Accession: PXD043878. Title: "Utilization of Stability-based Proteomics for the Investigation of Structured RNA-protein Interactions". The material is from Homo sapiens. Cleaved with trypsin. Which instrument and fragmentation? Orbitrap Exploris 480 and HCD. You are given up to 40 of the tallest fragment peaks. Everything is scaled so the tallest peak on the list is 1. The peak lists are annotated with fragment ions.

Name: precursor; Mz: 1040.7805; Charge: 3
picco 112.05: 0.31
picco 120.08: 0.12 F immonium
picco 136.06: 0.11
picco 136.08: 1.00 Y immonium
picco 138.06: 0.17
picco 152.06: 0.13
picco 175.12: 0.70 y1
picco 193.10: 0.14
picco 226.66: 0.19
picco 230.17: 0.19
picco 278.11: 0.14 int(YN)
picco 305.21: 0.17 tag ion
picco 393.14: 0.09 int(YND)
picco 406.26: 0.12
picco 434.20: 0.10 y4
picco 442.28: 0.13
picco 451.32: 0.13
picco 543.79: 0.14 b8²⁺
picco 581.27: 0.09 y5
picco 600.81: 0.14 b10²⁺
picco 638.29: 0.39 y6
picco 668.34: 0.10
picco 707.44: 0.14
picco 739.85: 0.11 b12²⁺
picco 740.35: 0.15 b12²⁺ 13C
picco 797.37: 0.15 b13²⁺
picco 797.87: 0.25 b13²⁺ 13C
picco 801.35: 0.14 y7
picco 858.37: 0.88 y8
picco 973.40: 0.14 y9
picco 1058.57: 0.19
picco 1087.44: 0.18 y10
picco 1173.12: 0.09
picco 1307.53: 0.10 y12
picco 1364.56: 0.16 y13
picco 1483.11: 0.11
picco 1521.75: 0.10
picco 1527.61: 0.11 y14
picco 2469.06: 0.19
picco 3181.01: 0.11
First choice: [TMTpro]-RGAYGGGYGGYDDYGGYNDGYGFGSDR
Confidence: 0.99
Alternative assignments: none close
Calculated mass: 3119.3243 Da | Matched intensity: 67% | Protein match: Heterogeneous nuclear ribonucleoprotein H2 (HNRNPH2, P55795) | Protein's organism: Homo sapiens | Precursor neutral mass: 3119.320 Da | Order not shown by the fragments: R1-Y8, Y11-D12, G16-Y17, G24-D26